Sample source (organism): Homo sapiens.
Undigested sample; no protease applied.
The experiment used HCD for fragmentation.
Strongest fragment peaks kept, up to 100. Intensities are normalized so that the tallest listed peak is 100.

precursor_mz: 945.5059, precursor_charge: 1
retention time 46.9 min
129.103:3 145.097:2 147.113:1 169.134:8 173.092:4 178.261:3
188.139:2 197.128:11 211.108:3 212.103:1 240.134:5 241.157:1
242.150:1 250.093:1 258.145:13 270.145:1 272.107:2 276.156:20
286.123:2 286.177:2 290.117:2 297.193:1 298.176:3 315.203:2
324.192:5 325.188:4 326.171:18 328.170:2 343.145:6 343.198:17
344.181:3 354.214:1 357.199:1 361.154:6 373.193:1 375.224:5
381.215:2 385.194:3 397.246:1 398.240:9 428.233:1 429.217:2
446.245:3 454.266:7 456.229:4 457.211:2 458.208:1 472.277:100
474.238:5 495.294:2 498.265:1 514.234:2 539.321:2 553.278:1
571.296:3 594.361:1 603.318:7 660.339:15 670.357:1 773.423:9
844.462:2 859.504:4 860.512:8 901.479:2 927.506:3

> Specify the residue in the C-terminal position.
Lysine (K)

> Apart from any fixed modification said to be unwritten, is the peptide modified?
None.

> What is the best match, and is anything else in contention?
TAIGMPVEK, probability 0.99

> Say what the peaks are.
y1-H2O = 129.103; a2 = 145.097; y1 = 147.113; int(PV-CO) = 169.134; b2 = 173.092; int(PV) = 197.128; int(AIG) = 242.150; y2-H2O = 258.145; y2 = 276.156; int(GMP) = 286.123; b3 = 286.177; a4 = 315.203; b4-H2O = 325.188; int(PVE) = 326.171; int(MPV) = 328.170; b4 = 343.198; int(AIGM) = 373.193; y3 = 375.224; int(GMPV) = 385.194; a5 = 446.245; y4-H2O = 454.266; b5-H2O = 456.229; int(MPVE) = 457.211; y4 = 472.277; b5 = 474.238; b6-H2O = 553.278; b6 = 571.296; y5 = 603.318; y6 = 660.339; b7 = 670.357; y7 = 773.423; y8 = 844.462; prec-H2O = 927.506